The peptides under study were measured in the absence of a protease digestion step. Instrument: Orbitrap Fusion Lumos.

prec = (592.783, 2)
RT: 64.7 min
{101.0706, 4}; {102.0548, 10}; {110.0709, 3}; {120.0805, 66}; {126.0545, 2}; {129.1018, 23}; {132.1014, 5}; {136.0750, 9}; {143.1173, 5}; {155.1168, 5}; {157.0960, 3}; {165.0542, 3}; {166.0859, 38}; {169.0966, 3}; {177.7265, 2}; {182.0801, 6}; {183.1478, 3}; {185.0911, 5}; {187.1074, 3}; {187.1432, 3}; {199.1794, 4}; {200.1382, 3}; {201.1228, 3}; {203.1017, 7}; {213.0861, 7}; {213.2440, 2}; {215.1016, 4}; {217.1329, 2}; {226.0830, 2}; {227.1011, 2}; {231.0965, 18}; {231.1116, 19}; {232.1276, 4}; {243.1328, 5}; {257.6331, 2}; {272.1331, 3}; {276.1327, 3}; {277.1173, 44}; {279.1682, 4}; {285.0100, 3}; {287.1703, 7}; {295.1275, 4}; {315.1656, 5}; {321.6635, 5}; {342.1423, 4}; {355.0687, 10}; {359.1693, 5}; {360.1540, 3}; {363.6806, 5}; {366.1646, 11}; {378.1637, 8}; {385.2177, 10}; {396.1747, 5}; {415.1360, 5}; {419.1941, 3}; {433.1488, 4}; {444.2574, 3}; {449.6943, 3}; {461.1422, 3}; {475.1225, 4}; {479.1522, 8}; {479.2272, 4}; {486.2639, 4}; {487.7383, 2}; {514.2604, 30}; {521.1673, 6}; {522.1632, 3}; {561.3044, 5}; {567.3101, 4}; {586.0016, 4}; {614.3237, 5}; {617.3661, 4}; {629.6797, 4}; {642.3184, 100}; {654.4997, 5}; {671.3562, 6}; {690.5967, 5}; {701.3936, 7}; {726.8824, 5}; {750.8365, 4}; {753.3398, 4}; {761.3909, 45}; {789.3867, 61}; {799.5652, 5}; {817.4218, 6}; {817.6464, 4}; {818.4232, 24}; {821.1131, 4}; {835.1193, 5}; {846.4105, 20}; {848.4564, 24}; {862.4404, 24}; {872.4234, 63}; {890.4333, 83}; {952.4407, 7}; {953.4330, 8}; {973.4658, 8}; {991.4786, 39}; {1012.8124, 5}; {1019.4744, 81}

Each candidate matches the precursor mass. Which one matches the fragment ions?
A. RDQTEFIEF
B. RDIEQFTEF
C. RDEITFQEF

Answer: B
The counts of b and y ions that match are 5 for A, 12 for B and 7 for C.

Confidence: 99%
Labelled peaks: 101.0706 (imm Q), 102.0548 (imm E), 120.0805 (imm F), 166.0859 (y1), 203.1017 (internal-TE-CO), 213.0861 (internal-TE-H2O), 231.0965 (internal-TE), 243.1328 (internal-IE), 257.6331 (b4^2), 272.1331 (b2), 276.1327 (internal-QF), 277.1173 (y2-H2O), 295.1275 (y2), 321.6635 (b5^2), 378.1637 (y3-H2O), 385.2177 (b3), 396.1747 (y3), 486.2639 (a4), 514.2604 (b4), 614.3237 (a5), 642.3184 (b5), 761.3909 (a6), 789.3867 (b6), 862.4404 (a7), 872.4234 (b7-H2O), 890.4333 (b7), 991.4786 (a8), 1019.4744 (b8)